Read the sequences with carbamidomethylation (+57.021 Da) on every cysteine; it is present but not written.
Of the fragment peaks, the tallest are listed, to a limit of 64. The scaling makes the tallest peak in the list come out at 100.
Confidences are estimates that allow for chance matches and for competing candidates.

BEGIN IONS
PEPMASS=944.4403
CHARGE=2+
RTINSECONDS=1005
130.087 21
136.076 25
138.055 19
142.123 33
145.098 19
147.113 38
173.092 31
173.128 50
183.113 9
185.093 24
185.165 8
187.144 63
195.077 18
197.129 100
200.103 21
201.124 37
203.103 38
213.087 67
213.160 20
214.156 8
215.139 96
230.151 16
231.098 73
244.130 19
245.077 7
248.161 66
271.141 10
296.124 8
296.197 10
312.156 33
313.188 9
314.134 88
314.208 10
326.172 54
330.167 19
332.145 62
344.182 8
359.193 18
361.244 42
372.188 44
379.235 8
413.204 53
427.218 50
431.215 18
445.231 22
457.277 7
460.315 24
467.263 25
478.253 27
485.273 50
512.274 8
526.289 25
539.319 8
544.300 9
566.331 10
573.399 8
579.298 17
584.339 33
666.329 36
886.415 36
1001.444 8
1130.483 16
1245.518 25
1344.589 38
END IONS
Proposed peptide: ITETVVDEDGYSTTETK
Confidence: near certain
Calculated mass: 1886.8633 Da
Explained intensity: 70%
Bonds covered: 13 of 16
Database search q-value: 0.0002
From protein: DNA-directed RNA polymerase subunit beta' (rpoC, A0A191W0Z3)
Location: 552-568
Species: Vibrio anguillarum
Precursor neutral mass: 1886.866 Da
Labelled peaks: 130.087: y1-NH3, 136.076: imm Y, 147.113: y1, 173.128: int(TV-CO), 183.113: int(TV-H2O), 185.093: int(TT-H2O), 187.144: a2, 197.129: b2-H2O, 201.124: int(TV), 203.103: int(TT), 213.087: int(TE-H2O), 215.139: b2, 230.151: y2-H2O, 231.098: int(TE), 245.077: int(DE), 248.161: y2, 312.156: int(ETV-H2O), 314.134: int(TET-H2O), 326.172: b3-H2O, 330.167: int(ETV), 332.145: int(TET), 344.182: b3, 359.193: y3-H2O, 427.218: b4-H2O, 431.215: int(TETV), 445.231: b4, 478.253: y4, 526.289: b5-H2O, 544.300: b5, 579.298: y5, 666.329: y6, 886.415: y8, 1001.444: y9, 1130.483: y10, 1245.518: y11, 1344.589: y12

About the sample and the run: Organism(s): Vibrio anguillarum. Protease: trypsin. For these measurements the instrument was Q Exactive and fragmentation was done by HCD.